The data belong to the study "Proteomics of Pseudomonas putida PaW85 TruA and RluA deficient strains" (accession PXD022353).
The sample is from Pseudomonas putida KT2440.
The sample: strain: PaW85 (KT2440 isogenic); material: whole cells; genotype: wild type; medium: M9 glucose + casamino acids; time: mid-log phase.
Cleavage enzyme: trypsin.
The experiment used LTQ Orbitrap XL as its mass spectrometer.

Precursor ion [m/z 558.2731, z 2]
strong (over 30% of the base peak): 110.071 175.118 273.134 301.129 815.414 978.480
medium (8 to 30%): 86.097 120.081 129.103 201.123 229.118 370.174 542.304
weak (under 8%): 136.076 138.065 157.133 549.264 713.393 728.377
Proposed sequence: HYSWPGNVR, 0.99
Mods: none
Molecular formula: C51H70N16O13
Precursor error: +0.7 ppm
Explained intensity: 78%
Bond coverage: 5 of 8
Protein's organism: Pseudomonas putida
Explained peaks: 175.12 [y1] | 542.30 [y5] | 728.38 [y6] | 815.41 [y7] | 978.48 [y8] | 301.13 [b2] | 273.13 [a2] | 549.26 [precursor-H2O²⁺] | 110.07 [H immonium] | 136.08 [Y immonium]